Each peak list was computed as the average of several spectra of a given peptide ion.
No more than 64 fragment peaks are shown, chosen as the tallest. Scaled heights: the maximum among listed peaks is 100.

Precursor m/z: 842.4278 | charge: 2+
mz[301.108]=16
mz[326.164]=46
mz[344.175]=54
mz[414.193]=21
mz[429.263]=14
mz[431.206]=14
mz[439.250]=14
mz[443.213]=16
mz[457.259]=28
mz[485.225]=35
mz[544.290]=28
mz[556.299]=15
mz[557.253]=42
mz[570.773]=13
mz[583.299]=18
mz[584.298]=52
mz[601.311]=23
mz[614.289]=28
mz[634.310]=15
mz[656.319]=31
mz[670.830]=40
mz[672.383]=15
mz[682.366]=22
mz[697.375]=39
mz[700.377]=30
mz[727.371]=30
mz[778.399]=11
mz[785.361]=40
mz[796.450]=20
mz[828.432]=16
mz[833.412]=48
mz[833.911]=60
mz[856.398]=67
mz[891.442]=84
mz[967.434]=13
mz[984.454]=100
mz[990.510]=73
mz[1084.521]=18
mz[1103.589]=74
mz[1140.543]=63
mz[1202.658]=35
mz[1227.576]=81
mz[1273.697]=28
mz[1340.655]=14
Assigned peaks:
y3+ +HMR	443.213
y4+ +N	557.253
y5+ +V	656.319
y6+ +E	785.361
y7+ +A	856.398
y8+ +Q	984.454
y10+ +GV	1140.543
y10++	570.773
y11+ +S	1227.576
y11++	614.289
y12+ +L	1340.655
y12++	670.830
y13++ +L	727.371
b3+ +ETL	344.175
b4+ +L	457.259
b5+ +S	544.290
b6+ +G	601.311
b7+ +V	700.377
b8+ +Q	828.432
y8-NH3+	967.434
b3-H2O+	326.164
b4-H2O+	439.250
b6-H2O+	583.299
b7-H2O+	682.366
a4+	429.263
a7+	672.383
parent-H2O++	833.412
int(AEVN)	414.193
parent-H2O++ 13C	833.911
Match: ETLLSGVQAEVNHMR
Match probability: 99%
Calculated mass: 1682.8410 Da; Bonds covered: 11 of 14

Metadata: The sample was sourced from Zea mays. The fragmentation method was CID.